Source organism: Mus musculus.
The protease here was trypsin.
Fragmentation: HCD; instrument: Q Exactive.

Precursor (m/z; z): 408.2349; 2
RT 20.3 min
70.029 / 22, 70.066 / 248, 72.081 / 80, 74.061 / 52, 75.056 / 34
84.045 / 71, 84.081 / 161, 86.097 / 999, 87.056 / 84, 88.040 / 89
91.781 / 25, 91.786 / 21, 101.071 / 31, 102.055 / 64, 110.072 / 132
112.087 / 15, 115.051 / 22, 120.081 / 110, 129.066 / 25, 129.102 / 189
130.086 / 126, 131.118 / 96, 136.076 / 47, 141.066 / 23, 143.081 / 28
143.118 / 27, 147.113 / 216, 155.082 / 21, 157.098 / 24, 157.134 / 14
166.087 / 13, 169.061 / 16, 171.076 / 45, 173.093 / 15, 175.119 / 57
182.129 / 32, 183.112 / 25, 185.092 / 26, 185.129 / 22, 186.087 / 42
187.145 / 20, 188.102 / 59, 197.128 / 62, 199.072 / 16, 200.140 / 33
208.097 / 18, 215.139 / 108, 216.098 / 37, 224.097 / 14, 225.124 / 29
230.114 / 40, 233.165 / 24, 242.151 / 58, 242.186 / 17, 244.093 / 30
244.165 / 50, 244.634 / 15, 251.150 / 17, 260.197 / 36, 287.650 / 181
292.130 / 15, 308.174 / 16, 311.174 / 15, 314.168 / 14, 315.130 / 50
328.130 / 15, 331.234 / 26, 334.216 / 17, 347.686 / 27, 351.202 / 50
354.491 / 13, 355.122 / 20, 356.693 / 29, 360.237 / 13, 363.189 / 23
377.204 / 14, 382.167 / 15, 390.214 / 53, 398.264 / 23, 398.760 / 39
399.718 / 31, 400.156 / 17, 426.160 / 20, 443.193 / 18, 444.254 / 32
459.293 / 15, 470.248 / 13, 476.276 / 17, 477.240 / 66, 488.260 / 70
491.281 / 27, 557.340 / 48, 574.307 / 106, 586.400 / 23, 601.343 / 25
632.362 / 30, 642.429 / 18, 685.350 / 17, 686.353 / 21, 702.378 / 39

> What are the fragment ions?
y1 147.113
y2 260.197
y3 331.234
y4 459.293
y6 702.378
b2 242.151
y1-H2O 129.102
y1-NH3 130.086
y2-H2O 242.186
y6-NH3 685.350
b2-NH3 225.124
parent-NH3 2+ 399.718
internal DQA 315.130
imm(Q-NH3) 84.045
imm(K-NH3) 84.081
imm(L/I) 86.097
imm(D) 88.040
imm(Q) 101.071

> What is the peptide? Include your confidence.
1. LQDQALK	98%

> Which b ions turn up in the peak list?
b2.

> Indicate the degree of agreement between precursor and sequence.
Since the calculated m/z is 408.2347, the error works out to +0.5 ppm.

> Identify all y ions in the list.
y1, y2, y3, y4 and y6.

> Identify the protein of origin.
Septin-4 (Septin4, P28661), residues 333 to 339.